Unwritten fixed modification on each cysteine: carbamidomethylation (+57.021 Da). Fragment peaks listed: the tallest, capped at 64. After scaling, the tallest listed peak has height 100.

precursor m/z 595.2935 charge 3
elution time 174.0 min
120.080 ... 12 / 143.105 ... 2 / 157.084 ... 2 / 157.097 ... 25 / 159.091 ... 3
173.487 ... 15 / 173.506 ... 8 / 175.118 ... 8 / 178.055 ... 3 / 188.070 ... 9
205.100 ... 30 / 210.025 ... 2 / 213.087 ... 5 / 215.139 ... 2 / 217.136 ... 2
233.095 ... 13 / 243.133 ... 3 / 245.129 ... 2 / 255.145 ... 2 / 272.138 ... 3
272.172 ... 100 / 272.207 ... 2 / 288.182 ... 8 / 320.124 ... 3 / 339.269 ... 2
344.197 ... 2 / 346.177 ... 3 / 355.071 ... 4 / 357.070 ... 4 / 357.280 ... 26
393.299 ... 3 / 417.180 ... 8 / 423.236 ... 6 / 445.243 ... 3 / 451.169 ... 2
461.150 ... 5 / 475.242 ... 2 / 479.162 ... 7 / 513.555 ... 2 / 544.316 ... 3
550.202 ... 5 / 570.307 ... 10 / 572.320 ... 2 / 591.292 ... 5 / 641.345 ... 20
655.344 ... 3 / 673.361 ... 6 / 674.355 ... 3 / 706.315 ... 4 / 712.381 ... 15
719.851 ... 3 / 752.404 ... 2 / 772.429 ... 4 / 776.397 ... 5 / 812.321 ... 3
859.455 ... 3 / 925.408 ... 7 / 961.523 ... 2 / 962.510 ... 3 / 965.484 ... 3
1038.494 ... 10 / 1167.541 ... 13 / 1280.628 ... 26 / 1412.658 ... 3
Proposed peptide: TMLELINQLDGFDPR plus a sodium ion in place of a proton (+21.982 Da), site not determined - 90%
Taxon: Mus musculus
Marked peaks: y1 (175.118); y2 (272.172); y5 (591.292); y6 (706.315); y12^2 (719.851); y13^2 (776.397); b2 (233.095); b3 (346.177); b8 (965.484); y2-NH3 (255.145); a2 (205.100); internal-DGF (320.124); internal-GFDP (417.180); Imm-F (120.080)

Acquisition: The sample was taken from Mus musculus. The protease used was trypsin. Note that the data were acquired on Orbitrap Fusion Lumos with HCD fragmentation.